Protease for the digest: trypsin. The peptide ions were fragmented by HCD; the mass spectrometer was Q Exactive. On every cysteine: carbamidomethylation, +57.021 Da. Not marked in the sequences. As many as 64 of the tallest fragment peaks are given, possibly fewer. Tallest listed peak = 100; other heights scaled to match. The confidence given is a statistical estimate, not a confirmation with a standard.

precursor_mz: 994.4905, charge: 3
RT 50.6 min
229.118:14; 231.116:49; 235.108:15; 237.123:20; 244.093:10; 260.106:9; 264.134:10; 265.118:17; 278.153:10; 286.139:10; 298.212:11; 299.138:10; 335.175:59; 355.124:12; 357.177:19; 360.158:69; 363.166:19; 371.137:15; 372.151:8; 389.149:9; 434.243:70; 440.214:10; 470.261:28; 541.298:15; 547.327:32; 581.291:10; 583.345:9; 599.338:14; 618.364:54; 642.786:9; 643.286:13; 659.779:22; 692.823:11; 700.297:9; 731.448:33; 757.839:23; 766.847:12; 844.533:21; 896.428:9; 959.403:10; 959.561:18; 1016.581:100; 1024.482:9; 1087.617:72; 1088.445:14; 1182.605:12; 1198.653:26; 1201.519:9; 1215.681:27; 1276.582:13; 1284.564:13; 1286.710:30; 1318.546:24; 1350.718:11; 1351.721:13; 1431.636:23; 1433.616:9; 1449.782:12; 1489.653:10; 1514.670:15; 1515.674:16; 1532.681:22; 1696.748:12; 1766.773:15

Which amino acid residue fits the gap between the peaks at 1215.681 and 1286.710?
A gap of 71.029 fits alanine (A), residue mass 71.037.

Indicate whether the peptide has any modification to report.
None.

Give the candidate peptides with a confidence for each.
MVEMQANDRNELTYAQAGDIIAIVGMK
ID confidence: 99%
Alternatives: none found

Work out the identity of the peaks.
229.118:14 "internal VE"; 231.116:49 "b2"; 235.108:15 "internal YA"; 237.123:20 "internal TY-CO"; 244.093:10 "internal NE"; 260.106:9 "internal MQ"; 264.134:10 "none"; 265.118:17 "internal TY"; 278.153:10 "y2"; 286.139:10 "internal GDI"; 298.212:11 "internal IIA"; 299.138:10 "none"; 335.175:59 "y3"; 355.124:12 "none"; 357.177:19 "internal NEL"; 360.158:69 "b3"; 363.166:19 "internal YAQ"; 371.137:15 "internal EMQ-H2O"; 372.151:8 "internal QAGD"; 389.149:9 "internal EMQ"; 434.243:70 "y4"; 440.214:10 "none"; 470.261:28 "none"; 541.298:15 "none"; 547.327:32 "y5"; 581.291:10 "none"; 583.345:9 "none"; 599.338:14 "y12-H2O²⁺"; 618.364:54 "y6"; 642.786:9 "none"; 643.286:13 "none"; 659.779:22 "b11²⁺"; 692.823:11 "none"; 700.297:9 "none"; 731.448:33 "y7"; 757.839:23 "b13-H2O²⁺"; 766.847:12 "b13²⁺"; 844.533:21 "y8"; 896.428:9 "none"; 959.403:10 "none"; 959.561:18 "y9"; 1016.581:100 "y10"; 1024.482:9 "none"; 1087.617:72 "y11"; 1088.445:14 "none"; 1182.605:12 "none"; 1198.653:26 "y12-NH3"; 1201.519:9 "none"; 1215.681:27 "y12"; 1276.582:13 "none"; 1284.564:13 "none"; 1286.710:30 "y13"; 1318.546:24 "b11"; 1350.718:11 "none"; 1351.721:13 "none"; 1431.636:23 "b12"; 1433.616:9 "none"; 1449.782:12 "y14"; 1489.653:10 "none"; 1514.670:15 "b13-H2O"; 1515.674:16 "b13-H2O isotope"; 1532.681:22 "b13"; 1696.748:12 "none"; 1766.773:15 "b15"

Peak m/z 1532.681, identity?
For m/z 1532.681, the assignment is b13: the first 13 residues (MVEMQANDRNELT), charge 1+.

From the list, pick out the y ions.
y2, y3, y4, y5, y6, y7, y8, y9, y10, y11, y12, y13 and y14.

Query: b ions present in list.
b2, b3, b11, b12, b13 and b15.